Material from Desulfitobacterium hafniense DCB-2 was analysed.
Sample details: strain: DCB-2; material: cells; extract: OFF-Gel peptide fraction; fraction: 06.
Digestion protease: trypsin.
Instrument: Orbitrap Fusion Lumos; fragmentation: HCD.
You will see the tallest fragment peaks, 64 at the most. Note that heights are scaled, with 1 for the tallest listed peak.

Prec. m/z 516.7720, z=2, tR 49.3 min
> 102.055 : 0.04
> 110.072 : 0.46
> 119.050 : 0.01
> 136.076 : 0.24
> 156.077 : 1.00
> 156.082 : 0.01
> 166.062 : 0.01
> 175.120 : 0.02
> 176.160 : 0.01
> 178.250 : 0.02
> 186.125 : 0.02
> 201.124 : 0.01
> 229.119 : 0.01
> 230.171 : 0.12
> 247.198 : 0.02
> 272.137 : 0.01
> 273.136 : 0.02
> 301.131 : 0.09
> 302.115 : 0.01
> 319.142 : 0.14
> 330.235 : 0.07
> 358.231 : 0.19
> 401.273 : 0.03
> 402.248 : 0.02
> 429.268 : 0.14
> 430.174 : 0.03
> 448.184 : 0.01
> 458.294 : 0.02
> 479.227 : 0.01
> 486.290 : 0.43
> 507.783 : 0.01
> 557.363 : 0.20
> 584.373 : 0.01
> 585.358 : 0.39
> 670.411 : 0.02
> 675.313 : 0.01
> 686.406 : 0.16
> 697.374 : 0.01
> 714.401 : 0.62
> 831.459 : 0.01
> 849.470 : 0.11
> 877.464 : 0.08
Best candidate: [+229.1629]-QAGVEYH
ID confidence: 99%
Modified residues: a TMT 6/10/11-plex tag on the N-terminus
Precursor error: +5.4 ppm
Explained intensity: 95%
Cleavages seen: 6 of 6
Order not fixed by the main ion series: none
Annotation: 102.055: E immonium, 110.072: H immonium, 136.076: Y immonium, 156.077: y(1), 201.124: internal VE-CO, 229.119: internal VE, 230.171: intact tag, 301.131: y(2)-H2O, 319.142: y(2), 330.235: a(1), 358.231: b(1), 401.273: a(2), 429.268: b(2), 430.174: y(3)-H2O, 448.184: y(3), 458.294: a(3), 486.290: b(3), 557.363: a(4), 585.358: b(4), 675.313: y(6), 686.406: a(5), 697.374: b(5)-NH3, 714.401: b(5), 849.470: a(6), 877.464: b(6)